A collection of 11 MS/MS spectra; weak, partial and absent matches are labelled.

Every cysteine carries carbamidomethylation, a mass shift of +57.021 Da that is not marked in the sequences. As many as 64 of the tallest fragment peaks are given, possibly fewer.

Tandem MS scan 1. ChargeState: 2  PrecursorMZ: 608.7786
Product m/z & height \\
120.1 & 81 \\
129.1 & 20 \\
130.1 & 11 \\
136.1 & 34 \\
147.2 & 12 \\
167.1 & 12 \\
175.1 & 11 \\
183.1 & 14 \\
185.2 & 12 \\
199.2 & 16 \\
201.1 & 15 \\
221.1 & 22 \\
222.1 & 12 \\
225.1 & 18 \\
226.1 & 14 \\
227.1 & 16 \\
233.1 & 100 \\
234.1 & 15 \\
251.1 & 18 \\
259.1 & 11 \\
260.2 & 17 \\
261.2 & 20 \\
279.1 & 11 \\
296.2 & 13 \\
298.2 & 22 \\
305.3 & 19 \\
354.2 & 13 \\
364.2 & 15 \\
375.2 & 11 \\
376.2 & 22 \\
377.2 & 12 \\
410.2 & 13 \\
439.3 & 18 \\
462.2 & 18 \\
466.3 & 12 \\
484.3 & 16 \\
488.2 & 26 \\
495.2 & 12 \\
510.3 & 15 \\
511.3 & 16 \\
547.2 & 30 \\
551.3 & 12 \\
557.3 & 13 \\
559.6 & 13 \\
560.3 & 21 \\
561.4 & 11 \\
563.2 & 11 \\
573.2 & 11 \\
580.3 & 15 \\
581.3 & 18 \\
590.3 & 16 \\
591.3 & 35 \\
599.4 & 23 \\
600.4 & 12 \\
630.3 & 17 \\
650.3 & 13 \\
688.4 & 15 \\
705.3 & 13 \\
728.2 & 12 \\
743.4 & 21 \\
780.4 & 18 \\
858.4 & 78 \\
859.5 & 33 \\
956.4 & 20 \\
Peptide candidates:
#1 FIDLS[Phospho]ADDIK | almost certain, 99%
Molecular formula: C51H82N11O21P
Peak assignments: a2 at 233.1, y8-H3PO4 at 858.4, y8-H3PO4 isotope at 859.5, b3 at 376.2, y7-H3PO4 at 743.4, y1-H2O at 129.1, y8 at 956.4, b2 at 261.2, y6-H3PO4 at 630.3, y2 at 260.2, y1 at 147.2, y6 at 728.2, y3 at 375.2

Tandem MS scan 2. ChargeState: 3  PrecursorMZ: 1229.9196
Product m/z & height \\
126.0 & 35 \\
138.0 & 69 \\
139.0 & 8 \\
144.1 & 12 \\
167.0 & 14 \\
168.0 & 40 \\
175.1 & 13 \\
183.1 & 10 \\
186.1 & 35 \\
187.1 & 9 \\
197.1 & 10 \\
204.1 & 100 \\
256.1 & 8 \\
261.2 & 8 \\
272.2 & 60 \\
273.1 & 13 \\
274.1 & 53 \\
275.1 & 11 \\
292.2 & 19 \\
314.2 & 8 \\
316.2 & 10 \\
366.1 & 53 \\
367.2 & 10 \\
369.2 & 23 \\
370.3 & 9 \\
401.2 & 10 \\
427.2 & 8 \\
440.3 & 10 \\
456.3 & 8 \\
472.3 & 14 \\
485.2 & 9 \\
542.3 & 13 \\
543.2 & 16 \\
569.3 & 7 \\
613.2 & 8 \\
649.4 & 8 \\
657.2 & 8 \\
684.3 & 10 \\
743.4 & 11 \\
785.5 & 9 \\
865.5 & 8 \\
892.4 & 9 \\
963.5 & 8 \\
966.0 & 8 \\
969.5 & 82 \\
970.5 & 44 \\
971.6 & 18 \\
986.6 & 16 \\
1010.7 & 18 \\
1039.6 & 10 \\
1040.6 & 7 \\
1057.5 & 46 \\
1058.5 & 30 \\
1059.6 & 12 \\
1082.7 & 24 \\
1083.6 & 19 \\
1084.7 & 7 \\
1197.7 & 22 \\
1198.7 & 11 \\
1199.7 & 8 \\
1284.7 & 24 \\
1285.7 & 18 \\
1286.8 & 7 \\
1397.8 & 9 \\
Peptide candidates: no reliable match

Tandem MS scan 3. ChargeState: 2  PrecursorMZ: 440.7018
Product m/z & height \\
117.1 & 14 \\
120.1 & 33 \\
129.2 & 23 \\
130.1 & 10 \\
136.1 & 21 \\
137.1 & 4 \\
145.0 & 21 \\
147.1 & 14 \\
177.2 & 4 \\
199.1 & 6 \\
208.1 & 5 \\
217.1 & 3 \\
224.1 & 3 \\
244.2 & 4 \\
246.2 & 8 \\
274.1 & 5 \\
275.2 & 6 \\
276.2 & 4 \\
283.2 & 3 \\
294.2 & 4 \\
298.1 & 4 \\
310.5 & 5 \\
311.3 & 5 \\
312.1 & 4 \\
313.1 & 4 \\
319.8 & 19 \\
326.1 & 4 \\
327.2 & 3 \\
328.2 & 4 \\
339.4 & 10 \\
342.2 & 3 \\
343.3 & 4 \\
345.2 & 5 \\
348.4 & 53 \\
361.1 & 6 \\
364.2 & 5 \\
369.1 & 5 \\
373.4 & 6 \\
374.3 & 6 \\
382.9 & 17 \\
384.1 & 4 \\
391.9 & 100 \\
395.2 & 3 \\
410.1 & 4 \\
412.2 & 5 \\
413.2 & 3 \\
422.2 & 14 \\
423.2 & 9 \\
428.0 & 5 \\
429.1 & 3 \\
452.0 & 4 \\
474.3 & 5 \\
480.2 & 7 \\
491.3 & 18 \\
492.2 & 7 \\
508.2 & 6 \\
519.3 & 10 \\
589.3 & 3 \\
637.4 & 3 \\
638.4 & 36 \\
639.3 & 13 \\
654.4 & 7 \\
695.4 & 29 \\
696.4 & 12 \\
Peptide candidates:
#1 SGFS[Phospho]FKK | about even, 55%
#2 S[Phospho]FGSFKK | less likely, 10%
#3 SFGS[Phospho]FKK | less likely, 10%
#4 anything else | less likely, 25%
Peak assignments, assuming the first: precursor-H3PO4(2+) at 391.9, y6-H3PO4(2+) at 348.4, y5-H3PO4 at 638.4, imm(F) at 120.1, y6-H3PO4 at 695.4, y1-H2O at 129.2, b2 at 145.0, y5-H3PO4(2+) at 319.8, y4-H3PO4 at 491.3, y1 at 147.1, a2 at 117.1, y3 at 422.2, y5-H3PO4 isotope at 639.3, y6-H3PO4 isotope at 696.4, y4-H3PO4 isotope at 492.2, b4-H3PO4 at 361.1, y2 at 275.2, b5-H3PO4 at 508.2, b3-H2O at 274.1, y4 at 589.3

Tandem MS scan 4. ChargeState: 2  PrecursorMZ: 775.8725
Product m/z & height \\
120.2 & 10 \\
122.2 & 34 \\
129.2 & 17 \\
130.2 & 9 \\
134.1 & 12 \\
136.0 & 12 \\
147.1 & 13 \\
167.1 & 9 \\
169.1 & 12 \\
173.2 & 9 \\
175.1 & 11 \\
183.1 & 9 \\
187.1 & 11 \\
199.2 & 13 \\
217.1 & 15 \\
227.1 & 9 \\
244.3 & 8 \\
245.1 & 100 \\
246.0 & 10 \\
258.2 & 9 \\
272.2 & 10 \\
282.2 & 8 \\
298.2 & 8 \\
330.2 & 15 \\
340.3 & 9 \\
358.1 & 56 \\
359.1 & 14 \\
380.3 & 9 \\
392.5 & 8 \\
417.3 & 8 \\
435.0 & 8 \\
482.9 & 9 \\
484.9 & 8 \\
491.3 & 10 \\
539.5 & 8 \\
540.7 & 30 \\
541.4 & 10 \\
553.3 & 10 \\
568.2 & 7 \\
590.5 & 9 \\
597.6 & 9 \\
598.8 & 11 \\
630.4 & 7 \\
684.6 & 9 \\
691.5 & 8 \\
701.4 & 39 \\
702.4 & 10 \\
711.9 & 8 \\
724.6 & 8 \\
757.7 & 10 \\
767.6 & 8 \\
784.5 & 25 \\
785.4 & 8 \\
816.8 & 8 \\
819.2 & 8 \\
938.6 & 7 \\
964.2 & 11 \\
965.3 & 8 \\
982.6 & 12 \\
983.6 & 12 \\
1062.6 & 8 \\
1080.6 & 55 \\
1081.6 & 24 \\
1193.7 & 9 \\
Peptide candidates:
#1 DEILPTT[Phospho]PISEQK | highly likely, 95%
Molecular formula: C64H108N15O27P
Peak assignments: b2 at 245.1, b3 at 358.1, y9 at 1080.6, y6 at 701.4, y9(2+) at 540.7, y7-H3PO4 at 784.5, y9 isotope at 1081.6, y1-H2O at 129.2, a2 at 217.1, a3 at 330.2, b3 isotope at 359.1, y1 at 147.1, y8 at 983.6, y9-H3PO4 at 982.6, y6 isotope at 702.4, y4 at 491.3, b2-H2O at 227.1, b3-H2O at 340.3, y2-NH3 at 258.2, y10(2+) at 597.6, y10 at 1193.7, y7-H3PO4 isotope at 785.4, precursor-NH3(2+) at 767.6, y9-H2O at 1062.6, b5 at 568.2

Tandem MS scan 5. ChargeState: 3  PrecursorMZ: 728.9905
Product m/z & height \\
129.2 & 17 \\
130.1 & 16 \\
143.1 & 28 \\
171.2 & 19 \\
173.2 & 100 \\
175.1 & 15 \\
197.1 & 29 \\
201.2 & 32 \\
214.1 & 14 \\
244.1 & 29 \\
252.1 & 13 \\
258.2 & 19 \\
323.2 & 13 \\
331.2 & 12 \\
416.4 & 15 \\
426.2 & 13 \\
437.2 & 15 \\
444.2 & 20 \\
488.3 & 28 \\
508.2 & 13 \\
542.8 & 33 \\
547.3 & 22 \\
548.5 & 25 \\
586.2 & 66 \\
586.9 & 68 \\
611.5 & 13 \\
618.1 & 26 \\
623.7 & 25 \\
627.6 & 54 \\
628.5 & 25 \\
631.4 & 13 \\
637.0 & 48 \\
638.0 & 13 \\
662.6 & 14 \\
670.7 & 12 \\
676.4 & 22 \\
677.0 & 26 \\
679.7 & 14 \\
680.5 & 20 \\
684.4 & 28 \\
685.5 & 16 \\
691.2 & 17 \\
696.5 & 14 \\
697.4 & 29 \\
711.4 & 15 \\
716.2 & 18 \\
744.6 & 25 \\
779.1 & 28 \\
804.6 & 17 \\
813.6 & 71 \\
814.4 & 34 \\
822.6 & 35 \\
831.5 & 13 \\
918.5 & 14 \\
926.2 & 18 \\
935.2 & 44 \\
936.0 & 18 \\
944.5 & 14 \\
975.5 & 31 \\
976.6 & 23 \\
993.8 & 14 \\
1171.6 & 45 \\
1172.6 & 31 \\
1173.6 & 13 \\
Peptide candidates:
#1 SLGGESS[Phospho]GGTTPVGSFHTEAAR | about even, 45%
#2 SLGGESSGGTT[Phospho]PVGSFHTEAAR | less likely, 25%
#3 SLGGES[Phospho]SGGTTPVGSFHTEAAR | less likely, 25%
Peak assignments, assuming the first: a2 at 173.2, y11(2+) at 586.2, y12(2+) at 637.0, y11 at 1171.6, b19(2+) at 935.2, y17-H3PO4(2+) at 822.6, b2 at 201.2, y11 isotope at 1172.6, y9 at 975.5, y16-H3PO4(2+) at 779.1, y6 at 684.4, y9(2+) at 488.3, y15(2+) at 744.6, y9 isotope at 976.6, y5 at 547.3, b5 at 444.2, b3 at 258.2, y14(2+) at 716.2, y6 isotope at 685.5, y7(2+) or a5 at 416.4, y1 at 175.1, precursor-H3PO4(3+) at 696.5, y20(3+) at 662.6, y8 at 918.5, b11(2+) at 508.2, b5-H2O at 426.2, y7 at 831.5

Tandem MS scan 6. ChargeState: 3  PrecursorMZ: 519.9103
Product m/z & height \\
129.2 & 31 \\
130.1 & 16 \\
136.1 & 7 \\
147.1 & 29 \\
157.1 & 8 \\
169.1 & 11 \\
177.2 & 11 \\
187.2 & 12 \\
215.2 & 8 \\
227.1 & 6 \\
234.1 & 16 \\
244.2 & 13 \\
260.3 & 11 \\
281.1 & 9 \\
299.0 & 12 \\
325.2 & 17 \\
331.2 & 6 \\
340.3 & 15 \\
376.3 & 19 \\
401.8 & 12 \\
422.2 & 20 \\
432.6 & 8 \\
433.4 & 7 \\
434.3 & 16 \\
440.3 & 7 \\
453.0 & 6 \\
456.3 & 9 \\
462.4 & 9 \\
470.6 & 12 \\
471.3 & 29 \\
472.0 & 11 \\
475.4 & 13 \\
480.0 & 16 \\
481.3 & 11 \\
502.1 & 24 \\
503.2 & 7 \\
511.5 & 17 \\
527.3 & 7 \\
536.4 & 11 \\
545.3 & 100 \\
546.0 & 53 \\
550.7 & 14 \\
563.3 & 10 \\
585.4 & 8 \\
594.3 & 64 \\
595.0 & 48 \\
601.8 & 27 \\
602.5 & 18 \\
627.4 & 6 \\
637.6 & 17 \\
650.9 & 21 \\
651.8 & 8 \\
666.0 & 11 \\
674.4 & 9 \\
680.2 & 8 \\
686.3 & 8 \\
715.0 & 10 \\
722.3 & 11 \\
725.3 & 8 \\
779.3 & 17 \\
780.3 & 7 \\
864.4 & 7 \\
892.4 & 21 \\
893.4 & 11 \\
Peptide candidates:
#1 EGALSRVS[Phospho]DESLSK | about even, 55%
#2 EGALS[Phospho]RVSDESLSK | about even, 40%
Peak assignments, assuming the first: y10-H3PO4(2+) or y5-H2O at 545.3, y10(2+) at 594.3, y1-H2O at 129.2, y1 at 147.1, y11-H3PO4(2+) at 601.8, y11(2+) at 650.9, y12-H3PO4(2+) at 637.6, y4 at 434.3, y2 at 234.1, y9(2+) at 550.7, b2 at 187.2, y13-H3PO4(2+) at 666.0, b2-H2O at 169.1, y13(2+) at 715.0, y5 at 563.3, y10-H2O(2+) at 585.4, y12(2+) at 686.3, b5-H2O at 440.3

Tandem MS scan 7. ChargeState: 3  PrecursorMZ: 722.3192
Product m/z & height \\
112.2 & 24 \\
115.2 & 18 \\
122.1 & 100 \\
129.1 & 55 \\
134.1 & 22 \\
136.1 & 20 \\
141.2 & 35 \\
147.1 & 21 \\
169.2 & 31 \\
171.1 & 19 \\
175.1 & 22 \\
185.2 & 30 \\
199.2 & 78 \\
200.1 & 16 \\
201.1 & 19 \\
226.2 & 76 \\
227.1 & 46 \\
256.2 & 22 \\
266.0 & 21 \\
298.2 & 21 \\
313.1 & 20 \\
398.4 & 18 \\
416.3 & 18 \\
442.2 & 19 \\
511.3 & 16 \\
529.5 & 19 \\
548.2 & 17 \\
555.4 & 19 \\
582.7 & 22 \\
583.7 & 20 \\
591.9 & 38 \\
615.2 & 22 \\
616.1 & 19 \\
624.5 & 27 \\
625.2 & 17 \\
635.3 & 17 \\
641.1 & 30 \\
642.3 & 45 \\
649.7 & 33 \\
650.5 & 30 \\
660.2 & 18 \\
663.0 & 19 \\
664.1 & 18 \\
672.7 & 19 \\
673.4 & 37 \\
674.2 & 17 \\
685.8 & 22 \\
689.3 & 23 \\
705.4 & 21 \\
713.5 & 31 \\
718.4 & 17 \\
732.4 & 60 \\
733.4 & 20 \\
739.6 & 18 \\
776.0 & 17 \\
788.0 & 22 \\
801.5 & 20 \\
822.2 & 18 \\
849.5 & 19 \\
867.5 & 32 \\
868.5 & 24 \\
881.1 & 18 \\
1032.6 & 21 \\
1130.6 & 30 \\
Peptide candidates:
#1 LIAGAESPQPASGSS[Phospho]PSEEDR | highly likely, 95%
Molecular formula: C85H138N25O39P
Peak assignments: a2 at 199.2, y6 at 732.4, b7 at 642.3, y12(2+) at 649.7, b9 at 867.5, y14-H3PO4(2+) or y13(2+) at 713.5, y10 at 1130.6, b7-H2O at 624.5, y1 at 175.1, b3 at 298.2, y6 isotope at 733.4, y7-H3PO4 at 801.5, b6 at 555.4, b9-H2O at 849.5, b8 at 739.6, a5 at 398.4, y4 at 548.2, y5 at 635.3

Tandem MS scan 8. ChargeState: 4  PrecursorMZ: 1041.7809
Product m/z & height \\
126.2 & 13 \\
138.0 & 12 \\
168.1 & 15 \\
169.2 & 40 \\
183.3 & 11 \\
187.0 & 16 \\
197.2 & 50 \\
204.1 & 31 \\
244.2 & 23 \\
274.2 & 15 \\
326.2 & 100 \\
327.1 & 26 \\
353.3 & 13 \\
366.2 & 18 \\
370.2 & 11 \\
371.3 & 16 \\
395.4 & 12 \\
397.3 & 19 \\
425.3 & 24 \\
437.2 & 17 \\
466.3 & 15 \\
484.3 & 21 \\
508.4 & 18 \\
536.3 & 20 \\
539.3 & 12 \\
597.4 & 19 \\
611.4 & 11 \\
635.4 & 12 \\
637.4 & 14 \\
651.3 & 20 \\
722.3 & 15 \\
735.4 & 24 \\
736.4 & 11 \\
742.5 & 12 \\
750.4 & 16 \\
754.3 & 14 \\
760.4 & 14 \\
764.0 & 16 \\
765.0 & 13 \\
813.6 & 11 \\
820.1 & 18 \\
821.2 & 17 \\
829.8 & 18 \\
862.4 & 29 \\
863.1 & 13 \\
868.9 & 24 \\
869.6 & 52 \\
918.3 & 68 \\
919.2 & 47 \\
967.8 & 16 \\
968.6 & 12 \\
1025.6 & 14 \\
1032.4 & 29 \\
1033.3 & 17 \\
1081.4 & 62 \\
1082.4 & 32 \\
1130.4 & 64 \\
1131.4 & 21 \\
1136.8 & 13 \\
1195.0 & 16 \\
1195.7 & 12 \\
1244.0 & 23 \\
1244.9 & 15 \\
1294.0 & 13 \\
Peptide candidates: unassigned

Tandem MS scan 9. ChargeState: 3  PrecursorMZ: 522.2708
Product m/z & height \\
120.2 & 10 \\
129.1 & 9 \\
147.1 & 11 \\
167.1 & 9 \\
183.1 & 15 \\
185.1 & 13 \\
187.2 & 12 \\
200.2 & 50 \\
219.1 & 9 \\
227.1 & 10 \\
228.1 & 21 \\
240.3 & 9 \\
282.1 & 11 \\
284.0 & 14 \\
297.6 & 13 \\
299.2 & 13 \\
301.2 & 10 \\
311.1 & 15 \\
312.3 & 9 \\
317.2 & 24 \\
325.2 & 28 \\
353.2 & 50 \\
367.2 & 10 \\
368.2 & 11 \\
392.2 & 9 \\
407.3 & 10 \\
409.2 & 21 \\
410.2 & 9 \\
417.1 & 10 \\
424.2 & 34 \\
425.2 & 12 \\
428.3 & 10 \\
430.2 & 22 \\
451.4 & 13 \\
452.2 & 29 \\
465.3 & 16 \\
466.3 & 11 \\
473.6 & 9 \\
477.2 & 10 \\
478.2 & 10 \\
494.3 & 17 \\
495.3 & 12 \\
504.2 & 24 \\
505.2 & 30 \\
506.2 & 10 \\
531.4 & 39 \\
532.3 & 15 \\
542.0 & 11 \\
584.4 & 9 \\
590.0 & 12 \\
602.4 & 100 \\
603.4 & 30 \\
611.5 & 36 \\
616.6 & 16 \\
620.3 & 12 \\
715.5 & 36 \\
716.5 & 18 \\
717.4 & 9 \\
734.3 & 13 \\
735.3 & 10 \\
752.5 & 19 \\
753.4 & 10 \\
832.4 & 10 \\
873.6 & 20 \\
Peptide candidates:
#1 NLAS[Phospho]PEGTLATLGLK | highly likely, 90%
#2 NLASPEGT[Phospho]LATLGLK | less likely, 5%
Molecular formula: C65H114N17O25P
Peak assignments, assuming the first: y6 at 602.4, a2 at 200.2, y5 at 531.4, y7 at 715.5, y6 isotope at 603.4, y3 at 317.2, y4 at 430.2, y8(2+) at 409.2, b2 at 228.1, y9 at 873.6, y7 isotope at 716.5, b5-H3PO4 at 465.3, y5 isotope at 532.3, b3 at 299.2, b4-H3PO4 at 368.2, y1 at 147.1, y6-H2O at 584.4, y1-H2O at 129.1

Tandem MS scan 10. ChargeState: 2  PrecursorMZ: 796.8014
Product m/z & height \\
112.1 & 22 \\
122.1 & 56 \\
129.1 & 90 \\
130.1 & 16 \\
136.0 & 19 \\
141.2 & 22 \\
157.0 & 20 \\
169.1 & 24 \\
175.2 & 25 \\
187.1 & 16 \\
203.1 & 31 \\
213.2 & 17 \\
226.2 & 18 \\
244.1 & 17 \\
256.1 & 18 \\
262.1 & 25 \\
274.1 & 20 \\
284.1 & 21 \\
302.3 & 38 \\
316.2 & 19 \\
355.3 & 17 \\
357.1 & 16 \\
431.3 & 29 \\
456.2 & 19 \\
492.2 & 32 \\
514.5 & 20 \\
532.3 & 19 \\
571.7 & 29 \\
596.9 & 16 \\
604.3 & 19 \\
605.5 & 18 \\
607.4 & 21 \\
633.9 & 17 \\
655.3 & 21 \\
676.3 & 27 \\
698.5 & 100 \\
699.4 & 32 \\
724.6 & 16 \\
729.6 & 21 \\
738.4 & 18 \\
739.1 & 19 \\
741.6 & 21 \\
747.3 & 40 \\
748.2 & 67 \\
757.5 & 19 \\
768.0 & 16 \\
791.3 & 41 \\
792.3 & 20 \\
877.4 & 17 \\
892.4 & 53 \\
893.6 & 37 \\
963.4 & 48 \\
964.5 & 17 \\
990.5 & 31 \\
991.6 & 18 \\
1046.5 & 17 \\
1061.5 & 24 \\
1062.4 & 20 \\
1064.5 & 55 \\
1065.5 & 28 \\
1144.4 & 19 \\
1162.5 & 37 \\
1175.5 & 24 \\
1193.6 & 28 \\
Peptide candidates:
#1 SDVETATDS[Phospho]DTESR | highly likely, 95%
Molecular formula: C57H94N17O34P
Peak assignments: precursor-H3PO4(2+) at 748.2, y10-H3PO4 at 1064.5, y8-H3PO4 at 892.4, y9-H3PO4 at 963.4, y7-H3PO4 at 791.3, b3 at 302.3, y8-H3PO4 isotope at 893.6, y10 at 1162.5, y4 at 492.2, y8 at 990.5, b2 at 203.1, b4 at 431.3, y10-H3PO4 isotope at 1065.5, y11-H3PO4 at 1193.6, y6-H3PO4 at 676.3, y1 or a2 at 175.2, y2 at 262.1, y9 at 1061.5, y5 at 607.4, b3-H2O at 284.1, a3 at 274.1, y9 isotope at 1062.4, y7-H3PO4 isotope at 792.3, b5 at 532.3, y8 isotope at 991.6, y9-H3PO4 isotope at 964.5

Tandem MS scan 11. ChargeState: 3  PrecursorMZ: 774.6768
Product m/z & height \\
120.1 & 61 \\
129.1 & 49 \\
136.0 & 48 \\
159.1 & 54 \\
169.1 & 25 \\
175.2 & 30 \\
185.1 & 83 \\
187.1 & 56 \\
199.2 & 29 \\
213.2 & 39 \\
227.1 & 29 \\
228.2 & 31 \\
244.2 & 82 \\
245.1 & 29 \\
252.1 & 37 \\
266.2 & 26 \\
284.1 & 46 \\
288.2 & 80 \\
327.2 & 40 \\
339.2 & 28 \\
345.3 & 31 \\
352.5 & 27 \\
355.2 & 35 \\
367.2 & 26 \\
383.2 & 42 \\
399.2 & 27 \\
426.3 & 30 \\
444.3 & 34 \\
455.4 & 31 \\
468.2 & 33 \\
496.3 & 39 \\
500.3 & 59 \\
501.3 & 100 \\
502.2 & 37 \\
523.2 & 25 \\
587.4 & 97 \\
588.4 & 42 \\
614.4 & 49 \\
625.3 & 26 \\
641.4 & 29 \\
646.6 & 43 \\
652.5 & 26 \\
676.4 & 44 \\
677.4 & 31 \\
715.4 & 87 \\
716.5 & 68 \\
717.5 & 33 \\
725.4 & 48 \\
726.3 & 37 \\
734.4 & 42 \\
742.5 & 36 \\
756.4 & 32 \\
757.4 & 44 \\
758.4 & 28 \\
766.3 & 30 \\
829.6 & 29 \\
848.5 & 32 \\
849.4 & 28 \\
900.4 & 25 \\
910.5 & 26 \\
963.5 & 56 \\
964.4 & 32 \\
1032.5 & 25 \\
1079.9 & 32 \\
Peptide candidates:
#1 SASVVSS[Phospho]DSISTSADNFSPDLR | less likely, 20%
#2 SASVVSSDSIS[Phospho]TSADNFSPDLR | less likely, 15%
#3 SASVVSSDS[Phospho]ISTSADNFSPDLR | less likely, 15%
#4 SASVVSSDSISTS[Phospho]ADNFSPDLR | less likely, 15%
#5 anything else | less likely, 35%
Peak assignments, assuming the first: y5 at 587.4, y2 at 288.2, imm(F) at 120.1, y4 at 500.3, y8 at 963.5, b2 at 159.1, y6 at 734.4, y5 isotope at 588.4, b4-H2O at 327.2, precursor-H3PO4(3+) at 742.5, b5 at 444.3, y8 isotope at 964.4, y7 at 848.5, b4 at 345.3, b3-H2O at 228.2, y1 at 175.2, b6(2+) at 266.2, b9 at 900.4

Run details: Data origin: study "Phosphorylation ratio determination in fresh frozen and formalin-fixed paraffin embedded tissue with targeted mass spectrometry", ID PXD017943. The material is from Homo sapiens. The instrument was Orbitrap Fusion Lumos. Fragment masses are of low resolution, good to about 0.5 m/z.